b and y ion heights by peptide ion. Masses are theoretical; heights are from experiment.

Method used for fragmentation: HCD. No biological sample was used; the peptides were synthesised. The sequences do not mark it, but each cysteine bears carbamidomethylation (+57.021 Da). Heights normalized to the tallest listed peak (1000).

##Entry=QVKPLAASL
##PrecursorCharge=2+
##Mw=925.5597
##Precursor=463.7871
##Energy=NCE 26
m/z       intensité attribution
132.102   430       y1
219.134   1000      y2
228.134   60        b2
290.171   70        y3
319.205   30        b6^2
354.724   90        b7^2
356.229   20        b3
361.208   10        y4
398.240   110       b8^2
566.366   30        b5
571.345   50        y6
637.403   120       b6
699.440   170       y7
708.440   300       b7
795.472   150       b8
798.508   20        y8
$$$$

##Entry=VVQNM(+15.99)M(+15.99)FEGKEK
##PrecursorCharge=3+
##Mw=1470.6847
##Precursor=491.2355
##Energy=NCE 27
m/z       intensité attribution
147.113   60        y1
199.144   300       b2
276.155   50        y2
327.203   30        b3
442.713   10        y7^2
461.272   100       y4
516.230   50        y8^2
573.252   260       y9^2
590.314   70        y5
637.281   1000      y10^2
686.815   510       y11^2
737.383   50        y6
884.418   30        y7
1031.454  20        y8
1145.497  20        y9
$$$$

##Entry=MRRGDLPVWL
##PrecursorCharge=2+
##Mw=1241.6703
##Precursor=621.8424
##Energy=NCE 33
m/z       intensité attribution
132.102   1000      y1
308.653   615       b5^2
318.181   539       y2
365.195   231       b6^2
413.721   539       b7^2
444.250   308       b3
463.255   846       b8^2
514.302   231       y4
556.295   615       b9^2
616.298   539       b5
627.386   385       y5
729.382   154       b6
925.504   308       b8
1111.637  154       y9
$$$$

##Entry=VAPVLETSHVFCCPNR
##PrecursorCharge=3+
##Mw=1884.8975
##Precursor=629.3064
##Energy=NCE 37
m/z       intensité attribution
171.113   160       b2
175.119   130       y1
268.166   40        b3
289.162   10        y2
386.215   130       y3
545.240   210       y8^2
546.245   170       y4
588.755   80        y9^2
703.801   110       y11^2
706.276   290       y5
760.343   390       y12^2
809.877   150       y13^2
853.344   1000      y6
858.403   60        y14^2
952.413   550       y7
1089.472  210       y8
1176.504  150       y9
1277.551  160       y10
1406.594  60        y11
1519.678  20        y12
$$$$

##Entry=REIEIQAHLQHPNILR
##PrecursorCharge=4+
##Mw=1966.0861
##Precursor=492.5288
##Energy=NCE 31
m/z       intensité attribution
175.119   140       y1
286.151   30        b2
288.203   110       y2
306.695   1000      y5^2
375.224   50        y6^2
376.553   90        y9^3
385.214   30        b6^2
399.235   100       b3
400.232   50        y10^3
401.287   180       y3
452.577   20        b11^3
480.613   30        y12^3
484.928   20        b12^3
489.262   260       b8^2
495.796   90        y8^2
515.330   410       y4
522.943   50        b13^3
528.278   590       b4
545.804   160       b9^2
564.325   240       y9^2
599.844   220       y10^2
609.833   520       b10^2
612.383   430       y5
641.362   270       b5
663.873   70        y11^2
678.363   270       b11^2
749.442   120       y6
769.420   110       b6
840.457   140       b7
877.500   100       y7
977.516   40        b8
990.584   50        y8
1090.600  50        b9
1218.659  70        b10
$$$$

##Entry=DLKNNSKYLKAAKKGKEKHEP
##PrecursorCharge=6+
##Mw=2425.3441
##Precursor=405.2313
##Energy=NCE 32
m/z       intensité attribution
116.071   1000      y1
229.118   50        b2
245.113   10        y2
255.637   20        y4^2
360.877   20        y9^3
382.172   60        y3
384.556   50        y10^3
402.228   60        b10^3
408.235   90        y11^3
412.717   70        y7^2
450.933   20        y12^3
471.256   50        b4
476.764   60        y8^2
482.248   30        b8^2
488.628   30        y13^3
492.284   60        b13^3
540.812   60        y9^2
542.982   90        y14^3
576.330   90        y10^2
585.299   30        b5
585.681   30        y15^3
602.838   30        b10^2
611.849   70        y11^2
614.691   50        y16^3
652.706   50        y17^3
675.896   70        y12^2
$$$$

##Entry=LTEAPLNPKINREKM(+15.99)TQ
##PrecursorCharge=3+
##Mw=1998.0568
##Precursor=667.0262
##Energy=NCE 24
m/z       intensité attribution
147.076   30        y1
215.139   370       b2
344.182   110       b3
415.219   130       b4
630.840   60        y10^2
687.862   50        y11^2
744.404   40        y12^2
792.930   1000      y13^2
828.448   420       y14^2
892.970   790       y15^2
927.001   10        b16^2
943.494   230       y16^2
1260.673  20        y10
$$$$

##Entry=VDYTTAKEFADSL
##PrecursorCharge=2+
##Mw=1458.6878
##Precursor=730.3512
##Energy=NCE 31
m/z       intensité attribution
132.102   460       y1
215.103   790       b2
219.134   1000      y2
334.161   70        y3
378.166   270       b3
405.198   40        y4
479.214   170       b4
580.261   40        b5
621.288   60        b11^2
651.298   100       b6
779.393   40        b7
809.404   240       y7
880.441   330       y8
908.436   240       b8
981.489   440       y9
1055.504  160       b9
1082.536  340       y10
1126.542  110       b10
1241.568  220       b11
1245.600  170       y11
1328.600  50        b12
1360.627  100       y12
$$$$

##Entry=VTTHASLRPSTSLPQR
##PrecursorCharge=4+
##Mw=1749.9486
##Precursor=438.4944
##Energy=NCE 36
m/z       intensité attribution
175.119   190       y1
200.619   90        y3^2
201.123   50        b2
303.178   60        y2
400.230   440       y3
439.230   20        b4
483.936   350       y13^3
510.267   50        b5
513.314   30        y4
517.618   30        y14^3
521.294   20        y9^2
525.788   30        b10^2
577.836   60        y10^2
600.346   50        y5
619.828   20        b12^2
621.352   440       y11^2
656.870   1000      y12^2
701.394   60        y6
725.400   260       y13^2
775.924   30        y14^2
788.426   20        y7
885.479   230       y8
1050.569  20        b10
$$$$

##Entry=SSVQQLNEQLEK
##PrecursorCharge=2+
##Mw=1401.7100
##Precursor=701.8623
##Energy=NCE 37
m/z       intensité attribution
147.113   616       y1
175.071   685       b2
274.140   288       b3
276.155   534       y2
389.239   808       y3
402.198   219       b4
437.237   14        y7^2
517.298   548       y4
530.257   110       b5
643.341   41        b6
646.341   521       y5
760.384   1000      y6
873.468   918       y7
886.427   14        b8
1001.526  411       y8
1129.585  164       y9
1228.653  27        y10
$$$$